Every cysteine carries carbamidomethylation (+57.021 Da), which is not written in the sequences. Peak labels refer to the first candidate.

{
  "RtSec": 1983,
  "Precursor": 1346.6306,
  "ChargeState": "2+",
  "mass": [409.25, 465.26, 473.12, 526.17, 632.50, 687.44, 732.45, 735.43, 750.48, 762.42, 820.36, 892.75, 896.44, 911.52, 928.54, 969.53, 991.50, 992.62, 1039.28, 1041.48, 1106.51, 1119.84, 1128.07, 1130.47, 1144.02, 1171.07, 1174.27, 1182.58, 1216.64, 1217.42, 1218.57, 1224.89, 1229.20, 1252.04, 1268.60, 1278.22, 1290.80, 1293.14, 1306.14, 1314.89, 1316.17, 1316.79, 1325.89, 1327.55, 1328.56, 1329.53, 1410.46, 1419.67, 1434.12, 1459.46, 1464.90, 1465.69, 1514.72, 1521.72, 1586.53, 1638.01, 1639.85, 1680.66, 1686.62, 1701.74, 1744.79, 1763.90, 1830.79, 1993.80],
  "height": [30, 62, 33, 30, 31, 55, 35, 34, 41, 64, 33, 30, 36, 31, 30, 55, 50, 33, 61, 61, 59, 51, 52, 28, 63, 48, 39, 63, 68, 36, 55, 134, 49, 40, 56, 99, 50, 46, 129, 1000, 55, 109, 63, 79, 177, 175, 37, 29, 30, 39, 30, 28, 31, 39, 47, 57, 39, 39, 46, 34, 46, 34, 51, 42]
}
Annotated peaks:
991.50  y8
992.62  y8 M+1
1216.64  y10
1224.89  y21^2+
1464.90  y12
1521.72  y13
1701.74  b15
1830.79  b16
1993.80  y17
Proposed peptide: LMHMADTIEEGTM[+15.9949]PKEMSDIIQR (confidence 0.85)
Modified residues: oxidation on M13 | Elemental formula: C111H186N30O39S4 | Calculated monoisotopic mass: 2691.2376 Da | Error: +3.3 ppm | Bonds covered: 7 of 22 | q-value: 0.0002 | Residues the ladder does not order: L1-M2, H3-D6, T7-E10, T12-M13, P14-K15, M17-R23

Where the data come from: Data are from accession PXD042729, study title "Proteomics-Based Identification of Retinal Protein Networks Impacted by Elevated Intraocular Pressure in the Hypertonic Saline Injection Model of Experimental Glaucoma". The sample comes from Rattus norvegicus. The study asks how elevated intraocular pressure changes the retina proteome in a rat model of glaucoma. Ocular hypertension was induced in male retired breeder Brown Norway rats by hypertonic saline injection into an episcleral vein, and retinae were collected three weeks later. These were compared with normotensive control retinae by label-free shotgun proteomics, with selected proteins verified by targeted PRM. The sample: strain: Brown Norway; material: retina. Protein cleavage by trypsin. Instrument of acquisition: LTQ Orbitrap Velos. Fragment m/z values are accurate only to about 0.5.